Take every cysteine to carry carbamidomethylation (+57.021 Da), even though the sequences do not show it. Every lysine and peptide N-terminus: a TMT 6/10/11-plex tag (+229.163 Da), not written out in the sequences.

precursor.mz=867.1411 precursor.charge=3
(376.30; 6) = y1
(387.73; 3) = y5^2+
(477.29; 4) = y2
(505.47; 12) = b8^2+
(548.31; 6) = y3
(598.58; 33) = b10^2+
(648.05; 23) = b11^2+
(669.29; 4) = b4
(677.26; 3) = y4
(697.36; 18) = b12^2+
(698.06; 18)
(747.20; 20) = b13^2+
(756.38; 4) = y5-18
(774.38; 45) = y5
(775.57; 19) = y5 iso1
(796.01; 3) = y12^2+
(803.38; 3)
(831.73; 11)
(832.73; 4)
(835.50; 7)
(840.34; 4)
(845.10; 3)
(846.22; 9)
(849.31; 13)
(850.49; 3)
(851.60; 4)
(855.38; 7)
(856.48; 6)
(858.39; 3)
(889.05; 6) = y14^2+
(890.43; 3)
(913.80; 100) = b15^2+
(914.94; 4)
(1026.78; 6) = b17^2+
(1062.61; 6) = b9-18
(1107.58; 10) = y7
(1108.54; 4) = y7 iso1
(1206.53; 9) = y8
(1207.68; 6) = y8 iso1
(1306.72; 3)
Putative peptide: GRIIPGADADVVVW[+31.9898]DPEATK [90%]
Molecular formula: C110[13C]8H189N27[15N]2O36 | Calculated mass: 2598.4059 Da | Precursor error: -1.7 ppm | Share of listed intensity explained: 77% | Bonds covered: 12 of 19 | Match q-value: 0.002 | Organism: Mus musculus | Measured neutral mass: 2598.401 Da

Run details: The sample analysed here came from Mus musculus. Experimental condition: strain: C57BL/6J background; material: hippocampus; time: postnatal day 20; extract: total proteome (phospho-enrichment flow-through), high-pH reversed-phase fraction; tmt mix: 5 control and 5 Ndr1/2 double knockout hippocampi; fraction: high-pH fraction 4. The enzyme used for digestion was trypsin. Recorded with CID fragmentation (instrument: Orbitrap Eclipse). Low-resolution MS/MS; allow 0.5 m/z on fragment masses.